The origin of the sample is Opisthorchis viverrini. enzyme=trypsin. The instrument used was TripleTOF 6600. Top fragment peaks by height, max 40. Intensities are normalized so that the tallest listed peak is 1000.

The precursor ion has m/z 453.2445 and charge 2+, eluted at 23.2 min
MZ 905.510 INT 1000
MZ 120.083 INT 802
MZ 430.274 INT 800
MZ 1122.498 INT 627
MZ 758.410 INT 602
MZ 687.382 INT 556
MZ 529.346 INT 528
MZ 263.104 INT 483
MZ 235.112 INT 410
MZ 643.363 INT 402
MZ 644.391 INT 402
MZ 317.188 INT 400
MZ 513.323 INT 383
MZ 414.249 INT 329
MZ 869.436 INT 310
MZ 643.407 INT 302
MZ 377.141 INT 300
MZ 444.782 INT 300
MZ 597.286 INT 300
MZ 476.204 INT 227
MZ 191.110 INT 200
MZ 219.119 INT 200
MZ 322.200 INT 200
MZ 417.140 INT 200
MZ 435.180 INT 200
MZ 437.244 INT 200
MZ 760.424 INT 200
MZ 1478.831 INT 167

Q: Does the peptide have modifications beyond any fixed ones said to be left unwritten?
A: None.

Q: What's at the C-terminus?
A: R (arginine).

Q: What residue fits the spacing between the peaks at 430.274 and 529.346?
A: The residue mass of valine (V) is 99.068, which matches the gap of 99.072.

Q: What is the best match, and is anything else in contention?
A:
  FDNVLAAR	0.99

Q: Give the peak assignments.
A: 120.083: immonium F, 235.112: a2, 263.104: b2, 317.188: y3, 322.200: y6++, 377.141: b3, 430.274: y4, 476.204: b4, 529.346: y5, 758.410: y7

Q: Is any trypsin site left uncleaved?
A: No missed sites.

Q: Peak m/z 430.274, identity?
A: What appears at m/z 430.274 is y4, namely the last 4 residues (LAAR), charge 1+.